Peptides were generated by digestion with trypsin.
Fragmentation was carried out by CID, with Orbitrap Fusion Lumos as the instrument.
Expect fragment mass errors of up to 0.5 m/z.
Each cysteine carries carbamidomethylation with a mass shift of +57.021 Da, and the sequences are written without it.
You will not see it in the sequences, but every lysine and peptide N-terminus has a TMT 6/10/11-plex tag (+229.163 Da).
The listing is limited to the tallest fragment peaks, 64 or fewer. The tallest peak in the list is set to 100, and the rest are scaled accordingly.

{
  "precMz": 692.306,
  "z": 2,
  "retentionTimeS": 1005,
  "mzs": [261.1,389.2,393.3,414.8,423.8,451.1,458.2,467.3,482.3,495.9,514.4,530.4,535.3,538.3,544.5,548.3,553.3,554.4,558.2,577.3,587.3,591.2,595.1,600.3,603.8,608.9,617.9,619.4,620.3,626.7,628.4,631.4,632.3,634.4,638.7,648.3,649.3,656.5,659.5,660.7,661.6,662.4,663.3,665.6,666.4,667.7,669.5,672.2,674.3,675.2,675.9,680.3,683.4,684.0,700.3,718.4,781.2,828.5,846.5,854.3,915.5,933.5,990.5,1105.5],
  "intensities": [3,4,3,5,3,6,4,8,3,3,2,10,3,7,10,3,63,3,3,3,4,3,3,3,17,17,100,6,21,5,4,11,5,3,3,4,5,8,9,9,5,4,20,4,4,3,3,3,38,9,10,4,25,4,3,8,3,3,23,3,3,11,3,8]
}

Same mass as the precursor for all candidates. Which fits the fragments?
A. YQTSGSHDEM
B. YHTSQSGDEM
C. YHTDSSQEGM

B
Count the b and y ions that match: 7 for A, 17 for B and 7 for C.

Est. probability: 0.99
Peak labels: 617.9 b9 2+, 553.3 b8 2+, 683.4 parent-H2O 2+, 846.5 b5, 608.9 b9-H2O 2+, 631.4 b3, 933.5 b6, 530.4 b2, 544.5 b8-H2O 2+, 1105.5 b8, 718.4 b4, 538.3 y5, 451.1 y4, 632.3 b3 isotope, 649.3 y6-NH3, 648.3 y6-H2O, 666.4 y6, 990.5 b7, 261.1 y2-H2O, 854.3 y8, 915.5 b6-H2O, 828.5 b5-H2O, 393.3 b1